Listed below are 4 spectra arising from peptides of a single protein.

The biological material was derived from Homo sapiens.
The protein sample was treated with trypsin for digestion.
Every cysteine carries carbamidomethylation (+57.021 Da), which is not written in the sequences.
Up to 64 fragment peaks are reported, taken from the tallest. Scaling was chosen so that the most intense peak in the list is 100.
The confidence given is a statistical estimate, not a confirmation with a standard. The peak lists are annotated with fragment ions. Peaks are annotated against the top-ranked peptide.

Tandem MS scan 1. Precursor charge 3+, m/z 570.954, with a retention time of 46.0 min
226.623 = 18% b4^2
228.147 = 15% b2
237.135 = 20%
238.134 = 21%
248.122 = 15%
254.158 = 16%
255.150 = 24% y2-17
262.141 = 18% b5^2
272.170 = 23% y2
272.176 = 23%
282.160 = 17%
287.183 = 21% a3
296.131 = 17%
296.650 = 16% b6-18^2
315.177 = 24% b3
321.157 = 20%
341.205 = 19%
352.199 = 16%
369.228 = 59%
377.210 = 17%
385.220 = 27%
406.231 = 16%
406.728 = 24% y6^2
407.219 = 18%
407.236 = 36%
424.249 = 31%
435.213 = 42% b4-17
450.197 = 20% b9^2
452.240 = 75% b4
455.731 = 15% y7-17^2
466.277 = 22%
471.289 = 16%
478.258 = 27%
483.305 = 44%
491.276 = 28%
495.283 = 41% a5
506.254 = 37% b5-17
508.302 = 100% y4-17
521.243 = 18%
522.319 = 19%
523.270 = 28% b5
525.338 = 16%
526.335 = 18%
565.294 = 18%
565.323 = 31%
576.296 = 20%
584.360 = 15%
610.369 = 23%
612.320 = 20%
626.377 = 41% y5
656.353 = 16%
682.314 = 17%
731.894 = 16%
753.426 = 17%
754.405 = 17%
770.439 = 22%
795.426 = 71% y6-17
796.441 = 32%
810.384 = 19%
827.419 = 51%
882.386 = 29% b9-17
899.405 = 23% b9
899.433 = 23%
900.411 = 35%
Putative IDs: {"RASHASSSDWTPRPR": 0.98}

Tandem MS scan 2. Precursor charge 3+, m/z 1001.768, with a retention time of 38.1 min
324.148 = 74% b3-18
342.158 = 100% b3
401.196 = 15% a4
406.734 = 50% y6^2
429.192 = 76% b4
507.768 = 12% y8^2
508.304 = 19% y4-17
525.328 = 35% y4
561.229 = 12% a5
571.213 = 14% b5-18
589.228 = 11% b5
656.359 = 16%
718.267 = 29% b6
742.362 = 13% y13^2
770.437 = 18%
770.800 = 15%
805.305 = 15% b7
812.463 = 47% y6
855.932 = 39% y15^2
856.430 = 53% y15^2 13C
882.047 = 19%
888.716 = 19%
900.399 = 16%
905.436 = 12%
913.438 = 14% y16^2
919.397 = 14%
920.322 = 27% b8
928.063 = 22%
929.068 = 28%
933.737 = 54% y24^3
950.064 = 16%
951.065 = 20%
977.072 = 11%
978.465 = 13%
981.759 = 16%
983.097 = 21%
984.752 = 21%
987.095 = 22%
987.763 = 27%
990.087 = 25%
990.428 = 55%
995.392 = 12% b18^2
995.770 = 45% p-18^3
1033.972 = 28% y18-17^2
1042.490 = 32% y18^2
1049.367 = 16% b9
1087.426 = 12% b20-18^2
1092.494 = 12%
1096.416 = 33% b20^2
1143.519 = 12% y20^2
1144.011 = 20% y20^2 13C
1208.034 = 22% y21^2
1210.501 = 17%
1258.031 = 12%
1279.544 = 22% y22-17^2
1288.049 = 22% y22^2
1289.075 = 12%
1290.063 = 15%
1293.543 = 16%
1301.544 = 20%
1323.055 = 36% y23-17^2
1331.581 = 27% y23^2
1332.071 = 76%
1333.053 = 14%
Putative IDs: {"GFHSCESDEEDRASHASSSDWTPRPR": 0.99}

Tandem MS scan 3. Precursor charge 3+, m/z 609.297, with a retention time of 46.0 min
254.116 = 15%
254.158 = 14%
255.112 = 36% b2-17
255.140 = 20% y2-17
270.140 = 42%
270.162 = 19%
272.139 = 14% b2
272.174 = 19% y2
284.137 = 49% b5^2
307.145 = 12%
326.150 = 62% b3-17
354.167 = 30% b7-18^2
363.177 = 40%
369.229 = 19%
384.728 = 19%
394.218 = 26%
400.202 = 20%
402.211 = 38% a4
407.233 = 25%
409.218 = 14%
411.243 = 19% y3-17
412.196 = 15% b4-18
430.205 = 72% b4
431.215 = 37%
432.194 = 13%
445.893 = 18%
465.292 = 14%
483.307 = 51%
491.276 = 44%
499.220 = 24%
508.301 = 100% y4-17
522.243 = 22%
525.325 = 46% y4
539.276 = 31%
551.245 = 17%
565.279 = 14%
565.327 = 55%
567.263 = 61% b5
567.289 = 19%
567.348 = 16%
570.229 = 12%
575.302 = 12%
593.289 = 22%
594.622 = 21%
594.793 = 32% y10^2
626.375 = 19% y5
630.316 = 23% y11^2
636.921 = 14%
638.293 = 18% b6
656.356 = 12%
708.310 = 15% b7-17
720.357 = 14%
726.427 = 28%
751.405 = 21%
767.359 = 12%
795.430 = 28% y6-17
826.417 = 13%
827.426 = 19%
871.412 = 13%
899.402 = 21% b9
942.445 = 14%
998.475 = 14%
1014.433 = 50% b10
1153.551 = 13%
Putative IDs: {"DRASHASSSDWTPRPR": 0.99}

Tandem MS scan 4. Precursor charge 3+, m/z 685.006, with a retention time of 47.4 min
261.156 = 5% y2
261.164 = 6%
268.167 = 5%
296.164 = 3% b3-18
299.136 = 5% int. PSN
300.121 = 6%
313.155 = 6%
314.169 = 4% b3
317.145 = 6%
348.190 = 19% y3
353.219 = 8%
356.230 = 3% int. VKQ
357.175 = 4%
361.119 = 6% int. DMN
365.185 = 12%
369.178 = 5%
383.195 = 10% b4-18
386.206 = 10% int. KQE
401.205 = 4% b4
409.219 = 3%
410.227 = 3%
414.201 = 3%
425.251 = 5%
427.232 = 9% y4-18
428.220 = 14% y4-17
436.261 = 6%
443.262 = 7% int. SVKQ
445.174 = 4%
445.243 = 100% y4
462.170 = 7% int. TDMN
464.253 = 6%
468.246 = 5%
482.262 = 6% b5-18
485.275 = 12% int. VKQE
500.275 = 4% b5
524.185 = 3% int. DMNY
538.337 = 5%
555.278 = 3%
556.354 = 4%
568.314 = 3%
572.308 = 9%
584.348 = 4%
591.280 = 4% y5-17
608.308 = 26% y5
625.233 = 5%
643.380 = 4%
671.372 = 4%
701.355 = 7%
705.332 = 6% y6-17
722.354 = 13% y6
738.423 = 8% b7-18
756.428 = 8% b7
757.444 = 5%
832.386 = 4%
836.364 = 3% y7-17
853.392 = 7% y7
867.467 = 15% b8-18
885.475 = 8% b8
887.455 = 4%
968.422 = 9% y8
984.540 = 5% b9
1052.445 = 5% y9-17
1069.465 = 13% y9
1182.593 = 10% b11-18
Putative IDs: {"EAISVKQEVTDMNYPSNK": 0.99}

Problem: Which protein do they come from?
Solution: NAD-dependent protein deacetylase sirtuin-1 (SIRT1, Q96EB6).

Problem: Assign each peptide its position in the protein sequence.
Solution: GFHSCESDEEDRASHASSSDWTPRPR (156-181), DRASHASSSDWTPRPR (166-181), RASHASSSDWTPRPR (167-181), EAISVKQEVTDMNYPSNK (729-746).

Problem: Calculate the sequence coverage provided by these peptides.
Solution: Of the 747 residues in the protein, the peptides cover 44, or 6%.